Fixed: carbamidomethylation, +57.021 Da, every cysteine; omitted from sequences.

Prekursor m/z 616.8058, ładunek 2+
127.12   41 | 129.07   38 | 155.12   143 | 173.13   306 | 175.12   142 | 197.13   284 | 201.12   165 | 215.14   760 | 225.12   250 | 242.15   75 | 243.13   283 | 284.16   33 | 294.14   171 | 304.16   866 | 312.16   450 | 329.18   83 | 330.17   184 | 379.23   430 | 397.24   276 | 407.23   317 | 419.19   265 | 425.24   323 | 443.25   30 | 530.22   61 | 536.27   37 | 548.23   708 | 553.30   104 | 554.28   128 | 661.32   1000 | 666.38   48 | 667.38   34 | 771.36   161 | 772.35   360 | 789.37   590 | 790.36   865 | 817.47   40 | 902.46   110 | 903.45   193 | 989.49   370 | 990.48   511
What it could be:
- ELSIQIEDER at M+1 - 0.90
Modifications: none | Protein's organism: Homo sapiens | Observed mass: 1231.597 Da (M+1 peak) | Residues the ladder does not order: E1-L2
Identified fragments: y5 at 661.32 | y2 at 304.16 | a2 at 215.14 | y4 at 548.23 | y6 at 789.37 | b3-H2O at 312.16 | y8 at 989.49 | y6-NH3 at 772.35 | b4-H2O at 425.24 | int LS-CO at 173.13 | b2 at 243.13 | y3 at 419.19 | b2-H2O at 225.12 | b3 at 330.17 | int LS at 201.12 | y6-H2O at 771.36 | y1 at 175.12 | b5-NH3 at 554.28 | y7 at 902.46 | b5-H2O at 553.30 | int SIQ at 329.18 | int IQ at 242.15 | y4-H2O at 530.22 | b6-H2O at 666.38 | b4 at 443.25

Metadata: This one is from Homo sapiens. Enzymatic digestion was performed using trypsin. Fragment ions were generated by HCD.